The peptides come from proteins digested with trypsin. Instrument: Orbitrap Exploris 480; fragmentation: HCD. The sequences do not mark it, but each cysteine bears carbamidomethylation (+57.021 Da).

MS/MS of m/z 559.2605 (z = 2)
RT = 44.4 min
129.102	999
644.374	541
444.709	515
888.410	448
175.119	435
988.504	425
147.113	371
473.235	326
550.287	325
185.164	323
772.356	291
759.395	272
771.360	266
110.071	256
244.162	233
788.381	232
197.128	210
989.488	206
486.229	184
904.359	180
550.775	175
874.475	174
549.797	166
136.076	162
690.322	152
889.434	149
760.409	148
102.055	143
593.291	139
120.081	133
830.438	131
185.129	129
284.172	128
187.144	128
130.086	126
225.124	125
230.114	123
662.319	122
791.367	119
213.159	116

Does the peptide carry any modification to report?
No, none.

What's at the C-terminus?
K (lysine).

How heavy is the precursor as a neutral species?
1116.506 Da, from (m/z − 1.00728) × 2.

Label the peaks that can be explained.
147.113 -> y1 +K, 244.162 -> y2 +P, 662.319 -> y6, 791.367 -> y7 +E, 888.410 -> y8 +P, 444.709 -> y8++, 230.114 -> b3 +AGT, 129.102 -> y1-H2O, 130.086 -> y1-NH3, 486.229 -> y9-H2O++, 102.055 -> imm(E)

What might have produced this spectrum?
AGTPEEASMPK
Estimated probability: 0.99
Competing matches: none close